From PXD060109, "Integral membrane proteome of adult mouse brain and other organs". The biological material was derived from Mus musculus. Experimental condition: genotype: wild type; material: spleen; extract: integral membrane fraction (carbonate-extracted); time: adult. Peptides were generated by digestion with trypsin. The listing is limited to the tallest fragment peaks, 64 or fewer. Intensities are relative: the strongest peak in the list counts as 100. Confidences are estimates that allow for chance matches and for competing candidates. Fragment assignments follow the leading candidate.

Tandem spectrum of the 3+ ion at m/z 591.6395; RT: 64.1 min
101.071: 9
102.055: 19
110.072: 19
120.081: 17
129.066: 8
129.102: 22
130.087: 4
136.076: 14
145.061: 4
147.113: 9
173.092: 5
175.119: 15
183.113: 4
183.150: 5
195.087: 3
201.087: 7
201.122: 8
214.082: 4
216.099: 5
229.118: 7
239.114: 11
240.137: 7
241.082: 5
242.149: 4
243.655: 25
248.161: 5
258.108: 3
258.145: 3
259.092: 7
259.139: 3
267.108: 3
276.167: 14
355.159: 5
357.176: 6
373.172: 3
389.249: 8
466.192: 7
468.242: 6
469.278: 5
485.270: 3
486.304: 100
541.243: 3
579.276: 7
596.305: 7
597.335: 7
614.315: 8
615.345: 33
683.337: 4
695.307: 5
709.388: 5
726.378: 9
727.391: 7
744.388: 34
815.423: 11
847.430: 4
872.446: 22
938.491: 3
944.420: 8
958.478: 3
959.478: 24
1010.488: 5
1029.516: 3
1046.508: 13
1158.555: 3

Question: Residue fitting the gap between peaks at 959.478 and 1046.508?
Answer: The difference is 87.030, which corresponds to serine (S), residue mass 87.032.

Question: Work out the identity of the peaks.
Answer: y1 +R = 175.12 | y2 +T = 276.17 | y3 +I = 389.25 | y4 +P = 486.30 | y4^2 = 243.66 | y5 +E = 615.35 | y6 +E = 744.39 | y7 +A = 815.42 | y8 +G = 872.45 | y9 +S = 959.48 | y10 +S = 1046.51 | b2 +EK = 258.15 | b3 +D = 373.17 | b5 +LQ = 614.32 | b6 +L = 727.39 | b9 +SSG = 958.48 | b10 +A = 1029.52 | b11 +E = 1158.56 | y2-17 = 259.14 | y4-17 = 469.28 | y5-18 = 597.34 | y6-18 = 726.38 | b2-18 = 240.14 | b3-18 = 355.16 | b4-18 = 468.24 | b5-18 = 596.31 | b6-18 = 709.39 | a1 = 102.06 | internal GA = 129.07 | internal SG = 145.06 | internal AE-28 = 173.09 | internal LS-18 = 183.11 | internal AE = 201.09 | internal LS = 201.12 | internal SGA = 216.10 | internal DL = 229.12 | internal EE-18 = 241.08 | internal LQ = 242.15 | internal GAE = 258.11 | internal EE = 259.09 | internal DLQ = 357.18 | internal KDLQ = 485.27 | Q immonium = 101.07

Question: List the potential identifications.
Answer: EKDLQLSSGAEEPITR 0.99

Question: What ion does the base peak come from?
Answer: The ion observed at m/z 486.304 is y4. It represents the last 4 residues (PITR), charge 1+.

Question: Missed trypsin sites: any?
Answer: 1 (after K2).

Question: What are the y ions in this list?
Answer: y1, y2, y3, y4, y5, y6, y7, y8, y9 and y10.

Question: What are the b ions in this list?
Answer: b2, b3, b5, b6, b9, b10 and b11.